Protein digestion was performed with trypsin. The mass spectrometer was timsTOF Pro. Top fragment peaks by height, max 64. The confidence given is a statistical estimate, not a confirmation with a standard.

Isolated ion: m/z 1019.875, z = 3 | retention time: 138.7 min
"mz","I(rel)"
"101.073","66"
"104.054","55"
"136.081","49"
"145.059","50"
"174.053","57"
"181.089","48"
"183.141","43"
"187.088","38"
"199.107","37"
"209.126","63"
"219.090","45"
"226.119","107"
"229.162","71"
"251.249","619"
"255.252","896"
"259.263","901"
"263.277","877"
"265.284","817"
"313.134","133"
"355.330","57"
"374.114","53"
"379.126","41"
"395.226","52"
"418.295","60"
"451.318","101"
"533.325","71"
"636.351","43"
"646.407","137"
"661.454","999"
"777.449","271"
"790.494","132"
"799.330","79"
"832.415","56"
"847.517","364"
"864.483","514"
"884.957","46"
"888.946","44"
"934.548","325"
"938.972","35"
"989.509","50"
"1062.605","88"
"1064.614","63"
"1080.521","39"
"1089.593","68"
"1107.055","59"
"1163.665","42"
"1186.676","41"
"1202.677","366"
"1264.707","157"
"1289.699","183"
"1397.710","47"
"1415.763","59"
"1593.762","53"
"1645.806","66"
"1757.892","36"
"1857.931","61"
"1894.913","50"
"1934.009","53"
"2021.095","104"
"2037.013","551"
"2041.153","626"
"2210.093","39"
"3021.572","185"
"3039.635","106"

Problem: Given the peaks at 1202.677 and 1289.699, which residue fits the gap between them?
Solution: Subtraction gives 87.022, which matches the residue mass of serine (S) (87.032).

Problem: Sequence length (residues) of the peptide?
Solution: 23 residues in total.

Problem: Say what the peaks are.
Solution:
ion	m/z
y1 +K(+304.21)	451.318
y3 +PL	661.454
y4 +E	790.494
y5 +G	847.517
y6 +S	934.548
y7 +Q	1062.605
y8 +T	1163.665
y9 +T	1264.707
y14^2	884.957
b1 +(+304.21)-L	418.295
b2 +D	533.325
b3 +I	646.407
b4 +M	777.449
b5 +S	864.483
b7 +PQ	1089.593
b8 +L	1202.677
b9 +S	1289.699
b12 +C(+57.02)GS	1593.762
imm(M)	104.054

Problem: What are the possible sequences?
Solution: (+304.21)-LDIMSPQLSC(+57.02)GSSLTTQSGEPLK(+304.21) (secure)

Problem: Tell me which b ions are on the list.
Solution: b1, b2, b3, b4, b5, b7, b8, b9 and b12.